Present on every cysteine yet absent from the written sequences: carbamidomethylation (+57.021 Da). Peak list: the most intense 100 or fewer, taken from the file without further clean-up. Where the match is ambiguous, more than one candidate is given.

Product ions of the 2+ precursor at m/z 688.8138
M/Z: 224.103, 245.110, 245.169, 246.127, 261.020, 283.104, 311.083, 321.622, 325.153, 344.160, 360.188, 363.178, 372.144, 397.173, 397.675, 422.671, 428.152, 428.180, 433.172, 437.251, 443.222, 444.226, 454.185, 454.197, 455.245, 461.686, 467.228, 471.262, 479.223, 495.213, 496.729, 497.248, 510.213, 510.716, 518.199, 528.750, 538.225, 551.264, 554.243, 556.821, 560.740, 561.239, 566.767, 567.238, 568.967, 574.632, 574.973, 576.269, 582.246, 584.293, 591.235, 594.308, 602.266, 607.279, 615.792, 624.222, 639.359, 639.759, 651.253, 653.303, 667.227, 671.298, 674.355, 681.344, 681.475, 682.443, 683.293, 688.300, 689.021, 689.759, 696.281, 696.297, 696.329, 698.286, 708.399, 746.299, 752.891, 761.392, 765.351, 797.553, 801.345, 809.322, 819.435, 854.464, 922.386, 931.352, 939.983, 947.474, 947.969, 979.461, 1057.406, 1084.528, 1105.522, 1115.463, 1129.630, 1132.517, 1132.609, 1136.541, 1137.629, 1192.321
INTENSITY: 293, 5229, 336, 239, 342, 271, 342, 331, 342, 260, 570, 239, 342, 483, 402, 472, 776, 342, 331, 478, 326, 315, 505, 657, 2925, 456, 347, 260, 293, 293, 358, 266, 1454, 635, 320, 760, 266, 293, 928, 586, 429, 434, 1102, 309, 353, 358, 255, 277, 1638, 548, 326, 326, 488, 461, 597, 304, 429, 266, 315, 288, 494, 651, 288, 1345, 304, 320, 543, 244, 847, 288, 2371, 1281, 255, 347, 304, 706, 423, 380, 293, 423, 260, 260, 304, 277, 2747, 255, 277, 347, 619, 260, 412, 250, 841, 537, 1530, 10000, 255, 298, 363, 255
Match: SHNGWNPEPLPE, 98%
Modifications: none; Elemental formula: C61H85N17O20; Calculated monoisotopic mass: 1375.6157 Da; Error: -1.9 ppm; Taxon: Caulobacter vibrioides; Observed mass: 1375.613 Da; Order not shown by the fragments: S1-W5, P11-E12
Fragment assignments:
  245.110 y2
  455.245 y4
  584.293 y5
  681.344 y6
  582.246 b5
  696.281 b6
  397.173 b7 2+
  922.386 b8
  461.686 b8 2+
  510.213 b9 2+
  1132.517 b10
  566.767 b10 2+
  554.243 a5
  495.213 HNGW internal
  397.675 b7 2+ isotope
  510.716 b9 2+ isotope

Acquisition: This one is from Caulobacter vibrioides NA1000. Sample details: strain: NA1000; medium: PYE. Protease: trypsin. Data were collected on timsTOF Pro.